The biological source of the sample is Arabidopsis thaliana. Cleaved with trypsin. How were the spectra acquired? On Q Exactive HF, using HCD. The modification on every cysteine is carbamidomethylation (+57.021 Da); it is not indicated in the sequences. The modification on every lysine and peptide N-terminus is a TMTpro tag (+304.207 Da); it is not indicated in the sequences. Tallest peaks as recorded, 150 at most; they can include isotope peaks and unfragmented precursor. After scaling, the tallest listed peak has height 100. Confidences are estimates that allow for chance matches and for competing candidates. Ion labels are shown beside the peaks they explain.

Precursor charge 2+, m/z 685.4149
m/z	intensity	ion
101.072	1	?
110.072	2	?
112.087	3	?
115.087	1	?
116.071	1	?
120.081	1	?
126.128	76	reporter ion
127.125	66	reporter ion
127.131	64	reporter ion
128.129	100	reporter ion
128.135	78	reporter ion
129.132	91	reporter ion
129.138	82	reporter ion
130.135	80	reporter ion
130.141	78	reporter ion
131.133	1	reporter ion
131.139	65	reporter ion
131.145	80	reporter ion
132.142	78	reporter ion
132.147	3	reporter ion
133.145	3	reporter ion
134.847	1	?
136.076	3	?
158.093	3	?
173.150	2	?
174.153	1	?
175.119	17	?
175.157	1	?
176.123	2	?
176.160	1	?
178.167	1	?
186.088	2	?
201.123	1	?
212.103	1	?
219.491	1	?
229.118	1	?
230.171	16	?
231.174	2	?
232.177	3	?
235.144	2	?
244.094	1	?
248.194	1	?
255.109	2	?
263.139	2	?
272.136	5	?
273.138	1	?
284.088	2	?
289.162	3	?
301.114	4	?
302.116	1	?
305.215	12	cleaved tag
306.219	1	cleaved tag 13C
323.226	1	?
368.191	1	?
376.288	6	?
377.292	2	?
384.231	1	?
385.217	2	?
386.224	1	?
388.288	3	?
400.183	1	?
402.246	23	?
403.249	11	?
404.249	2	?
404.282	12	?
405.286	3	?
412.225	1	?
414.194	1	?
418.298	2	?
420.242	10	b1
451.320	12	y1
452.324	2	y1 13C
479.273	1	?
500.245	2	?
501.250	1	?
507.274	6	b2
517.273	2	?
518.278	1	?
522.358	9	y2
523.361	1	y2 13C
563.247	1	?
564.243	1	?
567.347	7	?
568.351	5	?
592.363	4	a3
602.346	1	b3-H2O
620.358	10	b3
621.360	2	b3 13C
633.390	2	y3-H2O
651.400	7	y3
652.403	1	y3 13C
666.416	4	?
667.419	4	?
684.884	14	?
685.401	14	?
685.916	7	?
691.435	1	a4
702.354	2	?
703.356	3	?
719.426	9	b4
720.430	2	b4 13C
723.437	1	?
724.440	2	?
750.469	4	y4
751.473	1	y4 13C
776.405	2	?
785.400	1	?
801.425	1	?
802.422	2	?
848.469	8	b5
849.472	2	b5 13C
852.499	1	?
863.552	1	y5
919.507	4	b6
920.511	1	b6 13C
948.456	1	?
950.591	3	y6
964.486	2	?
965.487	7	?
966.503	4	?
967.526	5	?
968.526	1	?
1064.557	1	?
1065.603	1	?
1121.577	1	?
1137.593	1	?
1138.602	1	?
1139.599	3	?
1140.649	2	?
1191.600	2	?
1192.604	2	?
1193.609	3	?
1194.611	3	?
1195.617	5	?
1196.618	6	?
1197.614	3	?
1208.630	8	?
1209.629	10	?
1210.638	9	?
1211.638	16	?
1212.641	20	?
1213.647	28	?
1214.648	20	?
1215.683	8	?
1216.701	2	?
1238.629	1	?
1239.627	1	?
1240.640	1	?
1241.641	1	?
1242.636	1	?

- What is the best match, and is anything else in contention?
  1. DSLVEAK (prob. 95%)
Likely interfering peptide: VYVGQDLNR [z=2] - y1 175.119, y2 289.162, y3 402.246, y4 517.273, b2 567.347, b3 666.416, y6 702.354, b4 723.437, y7 801.425, y8 964.486